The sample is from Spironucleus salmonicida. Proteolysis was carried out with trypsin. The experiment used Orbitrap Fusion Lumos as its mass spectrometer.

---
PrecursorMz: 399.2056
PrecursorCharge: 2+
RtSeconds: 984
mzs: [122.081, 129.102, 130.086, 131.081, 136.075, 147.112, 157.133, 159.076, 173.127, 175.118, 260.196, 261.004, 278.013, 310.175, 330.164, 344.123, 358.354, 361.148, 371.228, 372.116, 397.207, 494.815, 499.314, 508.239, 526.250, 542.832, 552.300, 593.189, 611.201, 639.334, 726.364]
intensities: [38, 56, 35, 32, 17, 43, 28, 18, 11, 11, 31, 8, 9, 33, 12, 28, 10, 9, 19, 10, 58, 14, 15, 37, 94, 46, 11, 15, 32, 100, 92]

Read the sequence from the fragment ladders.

Converting the precursor at m/z 399.2056 (2+) to neutral mass gives 796.397 Da.

The y ions, taken from the C-terminus, build up from water plus a proton (19.018):
y1 147.112: +128.094 = K
y2 310.175: +163.063 = Y
y3 397.207: +87.032 = S
y4 526.250: +129.043 = E
y5 639.334: +113.084 = L/I
y6 726.364: +87.030 = S
Going from the last y ion to the whole peptide (MH+): 71.04 = A

This spectrum was matched to ASLESYK, which has a computed mass of 796.397 Da. Caveat: nothing in these steps tells L from I.

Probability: 99%
Fragment matches:
639.33  y5
526.25  y4
726.36  y6
397.21  y3
129.10  y1-18
147.11  y1
508.24  y4-18
130.09  y1-17
310.18  y2
131.08  a2
159.08  b2
136.08  imm. Y
330.16  internal SLE